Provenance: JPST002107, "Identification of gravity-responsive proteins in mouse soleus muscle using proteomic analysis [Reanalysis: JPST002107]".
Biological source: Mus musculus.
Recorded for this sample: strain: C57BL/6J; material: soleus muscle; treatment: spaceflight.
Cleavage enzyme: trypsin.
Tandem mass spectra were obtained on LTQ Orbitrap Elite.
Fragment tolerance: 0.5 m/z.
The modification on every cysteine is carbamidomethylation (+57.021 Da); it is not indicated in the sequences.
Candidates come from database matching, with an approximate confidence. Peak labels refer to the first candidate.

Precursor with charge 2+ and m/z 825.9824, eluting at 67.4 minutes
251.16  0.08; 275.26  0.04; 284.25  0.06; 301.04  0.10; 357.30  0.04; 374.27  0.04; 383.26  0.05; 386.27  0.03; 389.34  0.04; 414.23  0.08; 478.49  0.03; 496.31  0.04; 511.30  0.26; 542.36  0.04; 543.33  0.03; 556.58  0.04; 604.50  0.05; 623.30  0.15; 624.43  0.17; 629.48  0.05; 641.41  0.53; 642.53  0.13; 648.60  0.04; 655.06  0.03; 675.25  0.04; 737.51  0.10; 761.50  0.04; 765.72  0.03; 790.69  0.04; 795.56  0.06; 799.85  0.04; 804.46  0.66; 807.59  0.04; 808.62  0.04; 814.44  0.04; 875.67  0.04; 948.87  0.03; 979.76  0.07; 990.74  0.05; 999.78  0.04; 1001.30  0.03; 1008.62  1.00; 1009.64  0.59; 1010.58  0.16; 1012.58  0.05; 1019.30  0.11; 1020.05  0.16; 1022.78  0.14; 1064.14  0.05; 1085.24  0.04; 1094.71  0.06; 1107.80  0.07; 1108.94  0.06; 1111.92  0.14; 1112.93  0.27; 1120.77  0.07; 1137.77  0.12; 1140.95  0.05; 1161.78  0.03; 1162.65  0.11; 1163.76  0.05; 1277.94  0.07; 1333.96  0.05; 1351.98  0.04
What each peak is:
275.26 y2
374.27 y3
511.30 y4
624.43 y5
737.51 y6
1022.78 y9
1137.77 y10
1351.98 y12
629.48 b6
1277.94 b12
357.30 y3-NH3
1120.77 y10-NH3
1333.96 y12-H2O
383.26 b4-H2O
496.31 b5-H2O
Best hit: SLVTLDGGK[Carbamyl]LIHVQK [85%]
Molecular formula: C73H127N21O22; Calculated monoisotopic mass: 1649.9465 Da; Intensity explained: 18%; Bond coverage: 8 of 14; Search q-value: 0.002; Protein match: Fatty acid-binding protein, heart (Fabp3, P11404); Species: Mus musculus; Observed mass: 1649.950 Da